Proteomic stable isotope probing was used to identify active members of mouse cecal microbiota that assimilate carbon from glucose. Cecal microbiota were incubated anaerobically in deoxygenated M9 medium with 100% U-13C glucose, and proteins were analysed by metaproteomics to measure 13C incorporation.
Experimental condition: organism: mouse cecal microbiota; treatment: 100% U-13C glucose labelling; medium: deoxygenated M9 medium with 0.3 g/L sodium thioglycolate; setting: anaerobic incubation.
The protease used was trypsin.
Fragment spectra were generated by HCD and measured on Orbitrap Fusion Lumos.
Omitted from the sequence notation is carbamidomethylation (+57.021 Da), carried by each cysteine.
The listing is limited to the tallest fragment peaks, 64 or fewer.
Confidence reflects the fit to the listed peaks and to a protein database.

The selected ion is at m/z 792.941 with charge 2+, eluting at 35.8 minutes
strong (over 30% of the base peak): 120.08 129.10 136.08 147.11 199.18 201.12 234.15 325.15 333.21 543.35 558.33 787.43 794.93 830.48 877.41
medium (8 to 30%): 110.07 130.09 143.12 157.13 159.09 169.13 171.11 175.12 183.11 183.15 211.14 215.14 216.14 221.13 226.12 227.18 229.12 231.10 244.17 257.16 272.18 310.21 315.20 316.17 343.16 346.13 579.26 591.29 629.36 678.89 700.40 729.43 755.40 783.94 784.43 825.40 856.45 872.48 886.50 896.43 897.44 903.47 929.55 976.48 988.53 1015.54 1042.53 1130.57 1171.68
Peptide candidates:
1. EVNANKVTWPIVSK (99%)
PTMs: none
Formula: C72H117N19O21
Calculated monoisotopic mass: 1583.8671 Da
Intensity explained: 49%
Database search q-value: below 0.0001
Neutral mass: 1583.867 Da
Fragment ions:
234.15	y2
129.10	y1-H2O
543.35	y5
147.11	y1
201.12	a2
333.21	y3
830.48	y7
325.15	b3-H2O
929.55	y8
784.43	precursor-NH3++
159.09	Imm-W
130.09	y1-NH3
343.16	b3
729.43	y6
783.94	precursor-H2O++
310.21	internal PIV
1042.53	b9
229.12	b2
678.89	y12++
755.40	b7
216.14	y2-H2O
183.15	internal PI-CO
1171.68	y10
315.20	y3-H2O
211.14	internal PI
856.45	b8